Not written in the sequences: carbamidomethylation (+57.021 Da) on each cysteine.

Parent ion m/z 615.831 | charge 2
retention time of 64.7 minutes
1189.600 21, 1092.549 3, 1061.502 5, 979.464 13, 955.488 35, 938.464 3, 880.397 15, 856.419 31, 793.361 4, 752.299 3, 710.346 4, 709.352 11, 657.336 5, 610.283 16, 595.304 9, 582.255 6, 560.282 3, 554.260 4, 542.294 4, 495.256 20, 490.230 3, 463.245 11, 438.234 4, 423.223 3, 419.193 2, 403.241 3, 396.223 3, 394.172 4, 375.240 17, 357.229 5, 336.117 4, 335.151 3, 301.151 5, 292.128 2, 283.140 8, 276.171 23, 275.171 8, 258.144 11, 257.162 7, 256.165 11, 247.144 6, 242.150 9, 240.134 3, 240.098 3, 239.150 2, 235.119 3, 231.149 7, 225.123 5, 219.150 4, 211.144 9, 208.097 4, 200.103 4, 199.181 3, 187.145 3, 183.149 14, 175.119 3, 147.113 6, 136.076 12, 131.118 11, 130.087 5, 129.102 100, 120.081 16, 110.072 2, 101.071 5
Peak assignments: y_1 at 147.113, y_2 at 275.171, y_3 at 438.234, y_4 at 495.256, y_5 at 610.283, y_6 at 709.352, y_7 at 856.419, y_8 at 955.488, y_9++ at 542.294, b_2 at 276.171, b_3 at 375.240, y_1-H2O at 129.102, y_1-NH3 at 130.087, y_2-H2O at 257.162, y_2-NH3 at 258.144, b_3-H2O at 357.229, DGY internal at 336.117, FVDG internal at 419.193, Q immonium at 101.071, F immonium at 120.081, Y immonium at 136.076
Assignment: FKVFVDGYQK
Match confidence: 0.99
Modified residues: none | Molecular formula: C60H87N13O15 | Monoisotopic mass: 1229.6445 Da | Share of listed intensity explained: 58% | Bonds covered: 9 of 9 | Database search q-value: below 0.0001

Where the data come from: The sample material stems from Helicobacter cinaedi CCUG 18818 = ATCC BAA-847. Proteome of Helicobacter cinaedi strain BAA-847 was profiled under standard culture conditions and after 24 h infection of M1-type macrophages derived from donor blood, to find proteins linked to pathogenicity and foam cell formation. The protease here was trypsin. Acquisition instrument: Q Exactive HF.